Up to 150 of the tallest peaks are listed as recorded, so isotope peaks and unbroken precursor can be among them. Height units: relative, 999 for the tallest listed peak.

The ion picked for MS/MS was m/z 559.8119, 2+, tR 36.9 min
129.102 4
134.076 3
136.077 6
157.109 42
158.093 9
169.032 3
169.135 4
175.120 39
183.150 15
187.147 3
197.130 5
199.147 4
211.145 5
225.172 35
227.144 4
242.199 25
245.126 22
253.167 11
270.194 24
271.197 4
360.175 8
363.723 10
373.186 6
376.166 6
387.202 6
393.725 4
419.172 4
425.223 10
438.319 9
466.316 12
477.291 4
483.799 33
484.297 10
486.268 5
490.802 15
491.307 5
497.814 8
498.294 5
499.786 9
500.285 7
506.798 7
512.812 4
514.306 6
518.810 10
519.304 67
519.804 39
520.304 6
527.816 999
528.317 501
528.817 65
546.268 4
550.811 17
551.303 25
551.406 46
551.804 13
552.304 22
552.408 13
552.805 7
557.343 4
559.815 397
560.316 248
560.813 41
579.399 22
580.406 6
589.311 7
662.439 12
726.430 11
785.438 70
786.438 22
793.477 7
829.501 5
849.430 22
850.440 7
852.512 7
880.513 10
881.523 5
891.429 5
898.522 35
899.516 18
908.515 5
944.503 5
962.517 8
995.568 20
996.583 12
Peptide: RIPVIM(ox)MSR
P(correct): 0.85
Other candidates: something unlisted - 0.15
Calculated mass: 1117.6100 Da | Explained intensity: 86% | Bonds covered: 6 of 8 | Neutral mass: 1117.609 Da | Order taken from the database: P3-V4, M7-S8
Ion assignments: parent-CH4SO(2+) at 527.816, parent-CH4SO(2+) M+1 at 528.317, parent(2+) at 559.815, parent(2+) M+1 at 560.316, y7-CH4SO at 785.438, parent-CH4SO(2+) M+2 at 528.817, a5 at 551.406, y1-H2O at 157.109, parent(2+) M+2 at 560.813, y1 at 175.120, y8-CH4SO at 898.522, parent-NH3(2+) at 551.303, a2 at 242.199, b2 at 270.194, y2-NH3 at 245.126, y7 at 849.430, y7-CH4SO M+1 at 786.438, b5 at 579.399, parent-H2O(2+) at 550.811, a5 M+1 at 552.408, parent-NH3(2+) M+1 at 551.804, b6-CH4SO at 662.439, b4 at 466.316, b2-NH3 at 253.167, b6 at 726.430, b8-CH4SO at 880.513, b6(2+) at 363.723, y7(2+) at 425.223, a4 at 438.319, y1-NH3 at 158.093, y8 at 962.517, y7 M+1 at 850.440, y5-CH4SO at 589.311, b7-CH4SO at 793.477, b5 M+1 at 580.406, y3-NH3 at 376.166, b8-CH4SO M+1 at 881.523, b8 at 944.503, b2 M+1 at 271.197

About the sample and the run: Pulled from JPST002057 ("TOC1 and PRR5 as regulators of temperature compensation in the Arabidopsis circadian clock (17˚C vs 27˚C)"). In terms of species, the sample is from Arabidopsis thaliana. The proteins had been digested by trypsin. The spectra come from Orbitrap Exploris 480, and fragmentation was by HCD.